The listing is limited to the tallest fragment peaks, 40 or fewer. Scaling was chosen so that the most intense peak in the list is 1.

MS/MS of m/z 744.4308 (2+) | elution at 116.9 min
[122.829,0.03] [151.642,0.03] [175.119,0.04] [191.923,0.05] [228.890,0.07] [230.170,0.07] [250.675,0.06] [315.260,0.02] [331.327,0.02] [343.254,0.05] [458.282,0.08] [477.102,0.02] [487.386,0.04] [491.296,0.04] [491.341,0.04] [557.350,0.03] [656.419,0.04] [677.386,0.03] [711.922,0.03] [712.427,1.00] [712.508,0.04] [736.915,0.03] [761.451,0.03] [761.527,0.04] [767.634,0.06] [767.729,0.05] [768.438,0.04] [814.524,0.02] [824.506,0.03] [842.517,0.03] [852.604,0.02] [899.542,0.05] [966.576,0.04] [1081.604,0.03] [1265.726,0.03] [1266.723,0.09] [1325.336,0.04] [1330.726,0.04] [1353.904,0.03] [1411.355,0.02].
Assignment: (tmt)-LDVVSVGPLM(ox)GR (confidence 0.90)
Calculated monoisotopic mass: 1486.8380 Da
Precursor error: +6.0 ppm
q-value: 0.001
Protein match: Ribose-phosphate pyrophosphokinase (prs, A0A0D6U4Z4)
Location: 292-303
Organism: Lacticaseibacillus rhamnosus
Neutral mass: 1486.847 Da
Matched peaks:
[122.829,0.03](n/a) [151.642,0.03](n/a) [175.119,0.04](y1) [191.923,0.05](n/a) [228.890,0.07](n/a) [230.170,0.07](cleaved tag) [250.675,0.06](n/a) [315.260,0.02](a1) [331.327,0.02](n/a) [343.254,0.05](b1) [458.282,0.08](b2) [477.102,0.02](n/a) [487.386,0.04](n/a) [491.296,0.04](n/a) [491.341,0.04](n/a) [557.350,0.03](b3) [656.419,0.04](b4) [677.386,0.03](n/a) [711.922,0.03](n/a) [712.427,1.00](parent-64^2+) [712.508,0.04](n/a) [736.915,0.03](n/a) [761.451,0.03](n/a) [761.527,0.04](n/a) [767.634,0.06](n/a) [767.729,0.05](n/a) [768.438,0.04](y8-64) [814.524,0.02](a6) [824.506,0.03](b6-18) [842.517,0.03](b6) [852.604,0.02](n/a) [899.542,0.05](b7) [966.576,0.04](y10-64) [1081.604,0.03](y11-64) [1265.726,0.03](n/a) [1266.723,0.09](n/a) [1325.336,0.04](n/a) [1330.726,0.04](n/a) [1353.904,0.03](n/a) [1411.355,0.02](n/a).

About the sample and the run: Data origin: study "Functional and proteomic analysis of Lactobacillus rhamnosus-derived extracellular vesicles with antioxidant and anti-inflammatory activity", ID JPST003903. The sample originates from Lacticaseibacillus rhamnosus. Digestion was done with trypsin. Fragmented by HCD.